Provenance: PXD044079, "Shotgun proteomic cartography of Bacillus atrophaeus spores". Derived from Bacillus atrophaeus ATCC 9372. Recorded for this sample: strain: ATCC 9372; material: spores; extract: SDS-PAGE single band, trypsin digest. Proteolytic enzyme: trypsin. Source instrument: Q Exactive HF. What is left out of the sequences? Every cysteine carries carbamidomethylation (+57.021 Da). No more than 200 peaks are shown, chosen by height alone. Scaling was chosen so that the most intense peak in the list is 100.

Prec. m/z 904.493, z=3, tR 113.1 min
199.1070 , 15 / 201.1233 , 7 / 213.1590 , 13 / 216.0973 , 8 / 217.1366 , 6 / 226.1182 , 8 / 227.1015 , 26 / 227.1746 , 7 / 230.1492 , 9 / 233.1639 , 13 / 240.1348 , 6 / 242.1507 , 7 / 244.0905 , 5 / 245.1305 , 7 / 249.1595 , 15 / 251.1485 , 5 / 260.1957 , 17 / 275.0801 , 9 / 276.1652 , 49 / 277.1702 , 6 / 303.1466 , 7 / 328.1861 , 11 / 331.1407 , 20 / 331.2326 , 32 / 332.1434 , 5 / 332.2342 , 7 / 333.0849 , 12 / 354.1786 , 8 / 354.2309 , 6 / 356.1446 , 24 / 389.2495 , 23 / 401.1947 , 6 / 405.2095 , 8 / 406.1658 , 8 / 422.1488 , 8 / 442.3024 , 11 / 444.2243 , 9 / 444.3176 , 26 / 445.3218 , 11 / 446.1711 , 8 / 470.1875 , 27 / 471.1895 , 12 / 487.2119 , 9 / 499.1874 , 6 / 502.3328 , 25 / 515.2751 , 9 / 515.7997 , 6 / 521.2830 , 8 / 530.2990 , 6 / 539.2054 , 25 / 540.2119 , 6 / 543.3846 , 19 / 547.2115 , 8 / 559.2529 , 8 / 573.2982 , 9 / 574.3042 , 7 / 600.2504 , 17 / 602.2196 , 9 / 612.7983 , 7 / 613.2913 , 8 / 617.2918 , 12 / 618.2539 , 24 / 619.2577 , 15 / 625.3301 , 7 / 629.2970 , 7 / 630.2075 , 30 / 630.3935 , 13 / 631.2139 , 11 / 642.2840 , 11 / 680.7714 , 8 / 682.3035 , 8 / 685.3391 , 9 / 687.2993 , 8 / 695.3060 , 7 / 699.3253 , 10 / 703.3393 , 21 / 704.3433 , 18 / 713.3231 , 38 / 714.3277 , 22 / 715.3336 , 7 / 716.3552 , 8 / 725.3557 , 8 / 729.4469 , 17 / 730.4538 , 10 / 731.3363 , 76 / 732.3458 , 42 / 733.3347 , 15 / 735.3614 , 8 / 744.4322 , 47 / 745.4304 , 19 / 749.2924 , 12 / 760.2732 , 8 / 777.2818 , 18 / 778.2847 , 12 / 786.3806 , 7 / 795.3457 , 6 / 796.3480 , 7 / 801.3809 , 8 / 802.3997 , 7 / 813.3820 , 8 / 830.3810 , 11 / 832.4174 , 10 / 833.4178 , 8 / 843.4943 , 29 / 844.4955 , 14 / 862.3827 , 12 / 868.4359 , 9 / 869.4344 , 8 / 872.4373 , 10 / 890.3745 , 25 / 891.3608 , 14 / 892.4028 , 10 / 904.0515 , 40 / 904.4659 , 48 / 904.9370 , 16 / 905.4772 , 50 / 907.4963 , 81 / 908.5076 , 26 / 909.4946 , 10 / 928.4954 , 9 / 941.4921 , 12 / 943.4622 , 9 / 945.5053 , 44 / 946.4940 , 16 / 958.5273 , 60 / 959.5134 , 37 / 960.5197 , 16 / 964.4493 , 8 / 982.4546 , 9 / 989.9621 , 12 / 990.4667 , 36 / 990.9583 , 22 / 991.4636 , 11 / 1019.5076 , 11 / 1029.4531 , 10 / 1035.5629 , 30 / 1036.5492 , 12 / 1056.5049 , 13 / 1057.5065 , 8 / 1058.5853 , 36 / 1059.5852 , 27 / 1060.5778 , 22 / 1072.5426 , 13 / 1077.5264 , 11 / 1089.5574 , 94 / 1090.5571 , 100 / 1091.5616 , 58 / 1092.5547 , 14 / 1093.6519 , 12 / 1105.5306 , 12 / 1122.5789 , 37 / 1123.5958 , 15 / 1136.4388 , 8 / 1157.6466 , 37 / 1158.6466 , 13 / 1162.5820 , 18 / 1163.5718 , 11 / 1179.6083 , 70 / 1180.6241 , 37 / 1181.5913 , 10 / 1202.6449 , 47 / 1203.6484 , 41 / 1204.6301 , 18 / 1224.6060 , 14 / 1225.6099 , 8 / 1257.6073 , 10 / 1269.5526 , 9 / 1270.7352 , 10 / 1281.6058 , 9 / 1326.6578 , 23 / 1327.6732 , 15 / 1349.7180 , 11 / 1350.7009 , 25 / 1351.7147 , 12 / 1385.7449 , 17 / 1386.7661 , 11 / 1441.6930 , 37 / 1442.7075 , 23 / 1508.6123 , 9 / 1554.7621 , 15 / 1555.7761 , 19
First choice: TKLVNEM(ox)ILVLDFGSQYNQLITR (90%)
Molecular formula: C121H199N31O37S
Calculated monoisotopic mass: 2710.4364 Da
Intensity explained: 25%
Precursor neutral mass: 2710.457 Da
Order not shown by the fragments: T1-K2, L3-V4, N5-M7, T22-R23
Ion assignments:
b2: 230.1492
y2: 276.1652
y2 isotope: 277.1702
int VLD: 328.1861
y3: 389.2495
b4: 442.3024
y4: 502.3328
b9-17^2+: 521.2830
y5: 630.3935
y6: 744.4322
y6 isotope: 745.4304
b7: 832.4174
b7 isotope: 833.4178
y7: 907.4963
y7 isotope: 908.5076
b8: 945.5053
y8: 1035.5629
b9: 1058.5853
b9 isotope: 1059.5852
b10-64: 1093.6519
y9: 1122.5789
b10: 1157.6466
b10 isotope: 1158.6466
y10-17: 1162.5820
y10: 1179.6083
b11: 1270.7352
y11: 1326.6578
b12: 1385.7449
y12: 1441.6930
y12 isotope: 1442.7075
y13: 1554.7621
y13 isotope: 1555.7761